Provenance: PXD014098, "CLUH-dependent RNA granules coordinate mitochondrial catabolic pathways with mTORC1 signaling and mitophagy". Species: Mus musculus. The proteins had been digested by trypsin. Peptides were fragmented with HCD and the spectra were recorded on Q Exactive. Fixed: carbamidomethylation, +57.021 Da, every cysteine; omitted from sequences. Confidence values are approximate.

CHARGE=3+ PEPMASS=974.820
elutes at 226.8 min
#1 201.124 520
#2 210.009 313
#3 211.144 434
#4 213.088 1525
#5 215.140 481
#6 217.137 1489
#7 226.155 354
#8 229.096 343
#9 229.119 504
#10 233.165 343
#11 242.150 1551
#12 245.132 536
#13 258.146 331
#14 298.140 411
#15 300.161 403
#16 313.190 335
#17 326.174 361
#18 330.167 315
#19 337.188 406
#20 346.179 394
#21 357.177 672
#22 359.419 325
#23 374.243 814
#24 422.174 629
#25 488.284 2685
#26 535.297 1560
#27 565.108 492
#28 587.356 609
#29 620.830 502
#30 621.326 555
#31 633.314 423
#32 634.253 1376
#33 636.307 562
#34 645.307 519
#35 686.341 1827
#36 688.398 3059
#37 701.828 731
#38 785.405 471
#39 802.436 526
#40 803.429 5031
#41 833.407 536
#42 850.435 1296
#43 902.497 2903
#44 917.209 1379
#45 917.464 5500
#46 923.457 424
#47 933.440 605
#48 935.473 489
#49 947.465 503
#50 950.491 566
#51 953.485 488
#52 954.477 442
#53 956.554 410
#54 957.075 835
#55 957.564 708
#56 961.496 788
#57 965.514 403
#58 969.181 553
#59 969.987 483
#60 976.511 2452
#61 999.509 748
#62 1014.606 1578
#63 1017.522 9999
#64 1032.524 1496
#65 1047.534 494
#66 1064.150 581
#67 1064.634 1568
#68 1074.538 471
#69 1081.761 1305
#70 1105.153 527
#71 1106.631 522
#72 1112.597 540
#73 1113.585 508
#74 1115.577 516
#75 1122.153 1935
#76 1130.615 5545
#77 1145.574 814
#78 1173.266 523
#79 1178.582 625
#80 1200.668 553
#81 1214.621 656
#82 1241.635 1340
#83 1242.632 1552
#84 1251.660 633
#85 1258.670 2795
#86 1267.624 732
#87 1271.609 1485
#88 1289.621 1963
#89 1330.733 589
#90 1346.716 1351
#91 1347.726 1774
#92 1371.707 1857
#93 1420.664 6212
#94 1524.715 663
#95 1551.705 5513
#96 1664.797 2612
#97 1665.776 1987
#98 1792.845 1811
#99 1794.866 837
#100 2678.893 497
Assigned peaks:
374.243 y4
488.284 y5 +N
587.356 y6 +V
688.398 y7 +T
803.429 y8 +D
902.497 y9 +V
1017.522 y10 +D
1130.615 y11 +I
1258.670 y12 +Q
422.174 b3 +[Gln->pyro-Glu]-QFY
634.253 b5 +PD
1145.574 b9
1289.621 b11 +GS
645.307 b11(2+)
1420.664 b12 +M
1551.705 b13 +M
1664.797 b14 +L
1792.845 b15 +Q
1112.597 y11-H2O
1113.585 y11-NH3
1241.635 y12-NH3
620.830 y12-H2O(2+)
621.326 y12-NH3(2+)
1242.632 y23-NH3(2+)
999.509 b8-NH3
1271.609 b11-H2O
636.307 b11-H2O(2+)
701.828 b12-H2O(2+)
201.124 int(TV)
213.088 int(PD)
217.137 int(ML-CO)
229.096 int(NGG)
229.119 int(DL)
242.150 int(LQ)
245.132 int(ML)
326.174 int(PDL)
357.177 int(QID)
What it could be:
* [Gln->pyro-Glu]-QFYPDLIREGSMMLQIDVDTVNGGLK (confident, 99%)
Molecular formula: C129H204N32O41S2
Calculated monoisotopic mass: 2921.4303 Da
Share of listed intensity explained: 57%
Bonds covered: 15 of 25
Organism: Mus musculus